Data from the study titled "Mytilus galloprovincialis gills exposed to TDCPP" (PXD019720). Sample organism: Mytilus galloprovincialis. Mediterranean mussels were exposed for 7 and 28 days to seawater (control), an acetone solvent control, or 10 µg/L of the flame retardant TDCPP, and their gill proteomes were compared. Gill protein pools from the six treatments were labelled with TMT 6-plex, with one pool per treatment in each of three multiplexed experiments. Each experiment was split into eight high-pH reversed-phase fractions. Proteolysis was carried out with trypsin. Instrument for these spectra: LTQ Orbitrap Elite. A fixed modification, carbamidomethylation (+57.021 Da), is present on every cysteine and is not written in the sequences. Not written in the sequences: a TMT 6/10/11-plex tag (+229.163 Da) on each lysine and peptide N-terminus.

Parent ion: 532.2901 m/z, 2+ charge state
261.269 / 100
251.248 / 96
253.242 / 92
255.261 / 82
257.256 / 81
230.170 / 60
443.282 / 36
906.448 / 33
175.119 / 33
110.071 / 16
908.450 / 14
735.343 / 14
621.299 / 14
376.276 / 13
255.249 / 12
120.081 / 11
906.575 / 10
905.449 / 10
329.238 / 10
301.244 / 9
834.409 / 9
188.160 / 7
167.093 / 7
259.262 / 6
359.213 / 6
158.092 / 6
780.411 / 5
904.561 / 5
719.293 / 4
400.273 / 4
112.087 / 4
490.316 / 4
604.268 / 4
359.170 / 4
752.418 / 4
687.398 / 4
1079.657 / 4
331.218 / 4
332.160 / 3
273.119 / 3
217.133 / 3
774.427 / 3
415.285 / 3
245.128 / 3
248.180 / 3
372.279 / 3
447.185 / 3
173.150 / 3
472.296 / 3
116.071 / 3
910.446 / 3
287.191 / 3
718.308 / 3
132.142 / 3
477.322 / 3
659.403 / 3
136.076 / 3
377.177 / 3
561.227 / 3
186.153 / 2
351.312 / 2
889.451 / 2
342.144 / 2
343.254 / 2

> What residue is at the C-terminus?
Arginine, symbol R.

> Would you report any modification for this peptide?
No, nothing to report.

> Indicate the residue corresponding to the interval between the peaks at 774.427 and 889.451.
The spacing of 115.024 matches aspartate (D), whose residue mass is 115.027.

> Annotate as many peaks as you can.
112.087	Imm-R-17
120.081	Imm-F
158.092	y_1-17
175.119	y_1
230.170	intact tag
273.119	y_2-17
301.244	a_1
329.238	b_1
359.170	y_3-18
377.177	y_3
415.285	a_2
443.282	b_2
604.268	y_5-17
621.299	y_5
659.403	a_4
687.398	b_4
718.308	y_6-17
735.343	y_6
774.427	b_5
889.451	b_6

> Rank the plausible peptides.
VNPFSDR
Posterior probability: 95%
Close rivals: none in contention

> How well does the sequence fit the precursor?
Computed m/z 532.2903, giving -0.4 ppm error.

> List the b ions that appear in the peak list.
b1, b2, b4, b5 and b6.

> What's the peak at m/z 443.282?
m/z 443.282 represents b_2, namely the first 2 residues (VN), charge 1+.